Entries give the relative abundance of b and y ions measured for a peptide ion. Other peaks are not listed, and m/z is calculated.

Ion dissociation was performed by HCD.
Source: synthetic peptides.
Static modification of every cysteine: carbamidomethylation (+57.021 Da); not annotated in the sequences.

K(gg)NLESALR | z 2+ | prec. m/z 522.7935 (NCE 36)
<pre>
175.119 / 43 (y1)
288.203 / 6 (y2)
300.161 / 8 (b4++)
357.188 / 9 (b2)
359.240 / 8 (y3)
446.272 / 47 (y4)
470.272 / 7 (b3)
575.315 / 57 (y5)
688.399 / 100 (y6)
802.442 / 86 (y7)
</pre>

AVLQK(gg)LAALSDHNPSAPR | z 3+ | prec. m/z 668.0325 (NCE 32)
<pre>
171.113 / 41 (b2)
175.119 / 10 (y1)
272.172 / 13 (y2)
284.197 / 9 (b3)
343.209 / 6 (y3)
389.701 / 16 (y7++)
412.255 / 4 (b4)
430.241 / 6 (y4)
490.731 / 11 (y9++)
527.294 / 100 (y5)
547.273 / 18 (y10++)
582.791 / 29 (y11++)
618.310 / 43 (y12++)
641.337 / 42 (y6)
654.393 / 5 (b5)
674.852 / 63 (y13++)
778.395 / 37 (y7)
795.921 / 59 (y14++)
859.950 / 18 (y15++)
893.422 / 18 (y8)
916.492 / 28 (y16++)
980.454 / 40 (y9)
1093.538 / 19 (y10)
1164.576 / 21 (y11)
1235.613 / 27 (y12)
1348.697 / 11 (y13)
</pre>

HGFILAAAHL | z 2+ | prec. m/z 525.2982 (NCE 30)
<pre>
195.088 / 65 (b2)
269.161 / 88 (y2)
340.198 / 19 (y3)
342.156 / 28 (b3)
355.703 / 5 (b7++)
391.221 / 2 (b8++)
411.235 / 11 (y4)
455.240 / 20 (b4)
459.751 / 52 (b9++)
482.272 / 16 (y5)
568.324 / 10 (b5)
595.356 / 22 (y6)
639.361 / 17 (b6)
708.440 / 16 (y7)
710.398 / 32 (b7)
781.436 / 100 (b8)
855.509 / 22 (y8)
912.530 / 44 (y9)
</pre>